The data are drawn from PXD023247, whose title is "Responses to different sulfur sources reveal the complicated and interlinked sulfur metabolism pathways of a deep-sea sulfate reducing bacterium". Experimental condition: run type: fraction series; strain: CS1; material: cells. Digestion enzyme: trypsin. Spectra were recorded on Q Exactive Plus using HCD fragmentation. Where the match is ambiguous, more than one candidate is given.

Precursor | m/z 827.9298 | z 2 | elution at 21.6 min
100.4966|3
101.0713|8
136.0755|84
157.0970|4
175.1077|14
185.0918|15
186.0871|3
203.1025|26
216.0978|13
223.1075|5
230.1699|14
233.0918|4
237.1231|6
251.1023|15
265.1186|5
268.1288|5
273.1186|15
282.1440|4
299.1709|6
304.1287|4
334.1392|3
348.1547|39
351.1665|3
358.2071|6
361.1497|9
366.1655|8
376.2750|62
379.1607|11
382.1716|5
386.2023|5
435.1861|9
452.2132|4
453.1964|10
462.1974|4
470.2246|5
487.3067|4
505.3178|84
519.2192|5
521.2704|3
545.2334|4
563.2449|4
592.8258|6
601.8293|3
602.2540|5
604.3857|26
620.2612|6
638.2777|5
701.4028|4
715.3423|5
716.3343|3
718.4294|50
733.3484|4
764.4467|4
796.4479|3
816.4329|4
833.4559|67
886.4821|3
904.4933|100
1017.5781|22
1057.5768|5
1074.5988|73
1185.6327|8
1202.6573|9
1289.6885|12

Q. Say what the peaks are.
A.
- 376.2750: y1
- 505.3178: y2
- 604.3857: y3
- 718.4294: y4
- 833.4559: y5
- 904.4933: y6
- 1017.5781: y7
- 1074.5988: y8
- 1202.6573: y9
- 601.8293: y9²⁺
- 1289.6885: y10
- 203.1025: b2
- 366.1655: b3
- 453.1964: b4
- 638.2777: b6
- 487.3067: y2-H2O
- 701.4028: y4-NH3
- 816.4329: y5-NH3
- 886.4821: y6-H2O
- 1057.5768: y8-NH3
- 1185.6327: y9-NH3
- 592.8258: y9-H2O²⁺
- 185.0918: b2-H2O
- 348.1547: b3-H2O
- 435.1861: b4-H2O
- 563.2449: b5-H2O
- 620.2612: b6-H2O
- 733.3484: b7-H2O
- 175.1077: a2
- 186.0871: internal QG
- 216.0978: internal SQ
- 223.1075: internal YS-CO
- 233.0918: internal YS-H2O
- 237.1231: internal TY-CO
- 251.1023: internal YS
- 265.1186: internal TY
- 273.1186: internal SQG
- 299.1709: internal QGL
- 361.1497: internal YSQ-H2O
- 379.1607: internal YSQ
- 386.2023: internal SQGL
- 101.0713: immonium Q
- 136.0755: immonium Y
- 230.1699: tag ion

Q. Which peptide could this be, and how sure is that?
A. TTYSQGLADNVEK[TMT6plex]
ID confidence: 99%

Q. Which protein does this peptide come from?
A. Branched-chain amino acid ABC transporter substrate-binding protein (DQK91_04950, A0A6P1ZNW6), residues 174 to 186.

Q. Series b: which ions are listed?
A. b2, b3, b4 and b6.

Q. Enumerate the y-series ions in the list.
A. y1, y2, y3, y4, y5, y6, y7, y8, y9 and y10.